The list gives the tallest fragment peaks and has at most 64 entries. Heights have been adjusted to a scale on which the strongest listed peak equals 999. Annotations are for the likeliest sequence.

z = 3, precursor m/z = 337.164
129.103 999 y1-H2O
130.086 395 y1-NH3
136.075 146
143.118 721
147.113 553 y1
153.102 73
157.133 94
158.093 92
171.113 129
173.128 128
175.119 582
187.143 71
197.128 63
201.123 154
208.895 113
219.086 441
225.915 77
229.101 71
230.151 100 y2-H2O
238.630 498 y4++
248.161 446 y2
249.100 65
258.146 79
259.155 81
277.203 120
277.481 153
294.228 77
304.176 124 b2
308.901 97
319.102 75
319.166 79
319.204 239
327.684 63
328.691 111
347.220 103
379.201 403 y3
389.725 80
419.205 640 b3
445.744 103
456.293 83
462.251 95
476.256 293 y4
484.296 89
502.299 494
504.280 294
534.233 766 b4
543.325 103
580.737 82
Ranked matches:
  RFDDPMTK (0.99)
PTMs: none
Molecular formula: C43H68N12O14S
Theoretical neutral mass: 1008.4699 Da
Explained intensity: 48%
Bonds covered: 6 of 7
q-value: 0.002
Protein: Heat shock 70 kDa protein, mitochondrial (mhsp70, Q8I0H7)
Location: 104-111
Species: Dictyostelium discoideum
Observed mass: 1008.470 Da

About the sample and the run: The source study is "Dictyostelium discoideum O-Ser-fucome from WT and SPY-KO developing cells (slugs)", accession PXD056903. Taxon: Dictyostelium discoideum. The enzyme used for digestion was trypsin. Mass spectrometer: Q Exactive Plus. Fragmentation method: HCD.